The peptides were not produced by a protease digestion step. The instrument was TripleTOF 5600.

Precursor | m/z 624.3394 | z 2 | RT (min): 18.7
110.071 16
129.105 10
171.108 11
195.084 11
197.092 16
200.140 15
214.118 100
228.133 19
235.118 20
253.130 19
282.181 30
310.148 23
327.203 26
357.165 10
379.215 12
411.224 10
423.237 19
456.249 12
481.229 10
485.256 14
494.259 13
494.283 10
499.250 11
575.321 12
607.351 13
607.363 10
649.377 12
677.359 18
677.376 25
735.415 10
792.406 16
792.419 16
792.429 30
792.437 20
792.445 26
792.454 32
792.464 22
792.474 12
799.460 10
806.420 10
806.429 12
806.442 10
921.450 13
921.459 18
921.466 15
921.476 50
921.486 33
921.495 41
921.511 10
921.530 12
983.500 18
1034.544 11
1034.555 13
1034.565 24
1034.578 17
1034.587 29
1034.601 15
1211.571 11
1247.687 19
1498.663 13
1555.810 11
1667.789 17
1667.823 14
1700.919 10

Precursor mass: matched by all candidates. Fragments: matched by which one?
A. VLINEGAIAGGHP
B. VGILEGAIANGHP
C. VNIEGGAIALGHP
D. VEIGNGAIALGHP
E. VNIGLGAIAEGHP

VNIEGGAIALGHP, option C.

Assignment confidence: 0.99
Marked peaks:
214.118 → b(2)+
921.476 → y(10)+
327.203 → b(3)+
1034.565 → y(11)+
310.148 → y(3)+
792.437 → y(9)+
235.118 → y(2)-H2O+
253.130 → y(2)+
423.237 → y(4)+
110.071 → imm. H
197.092 → b(2)-NH3+
607.351 → y(6)+
456.249 → b(4)+
921.511 → b(10)-NH3+
735.415 → y(8)+